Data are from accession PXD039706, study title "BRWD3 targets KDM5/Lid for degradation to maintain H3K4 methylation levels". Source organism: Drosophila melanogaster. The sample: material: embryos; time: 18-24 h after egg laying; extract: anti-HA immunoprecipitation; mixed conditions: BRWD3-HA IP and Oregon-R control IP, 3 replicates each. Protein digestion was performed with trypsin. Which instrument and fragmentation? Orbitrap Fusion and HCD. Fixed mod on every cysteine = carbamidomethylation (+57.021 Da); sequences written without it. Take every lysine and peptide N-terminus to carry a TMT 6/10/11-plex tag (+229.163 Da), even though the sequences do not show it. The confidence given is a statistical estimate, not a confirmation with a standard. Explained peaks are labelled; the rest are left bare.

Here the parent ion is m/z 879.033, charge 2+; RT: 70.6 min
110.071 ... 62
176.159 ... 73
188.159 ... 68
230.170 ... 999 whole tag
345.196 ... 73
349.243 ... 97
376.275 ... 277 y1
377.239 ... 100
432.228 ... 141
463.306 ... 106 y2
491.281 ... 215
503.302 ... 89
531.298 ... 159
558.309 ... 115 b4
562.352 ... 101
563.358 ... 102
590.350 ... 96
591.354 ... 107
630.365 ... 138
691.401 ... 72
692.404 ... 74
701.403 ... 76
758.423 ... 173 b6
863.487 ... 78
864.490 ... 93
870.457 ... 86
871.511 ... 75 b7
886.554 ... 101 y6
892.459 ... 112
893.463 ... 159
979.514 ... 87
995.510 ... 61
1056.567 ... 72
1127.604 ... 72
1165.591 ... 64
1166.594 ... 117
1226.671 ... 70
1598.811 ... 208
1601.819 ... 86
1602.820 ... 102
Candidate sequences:
#1 GGVDLSLPVQVSK, 90%
Modifications: only the fixed ones
Calculated mass: 1756.0500 Da
Organism: Drosophila melanogaster
Precursor neutral mass: 1756.051 Da
Residues the ladder does not order: G1-D4, L5-S6, P8-V11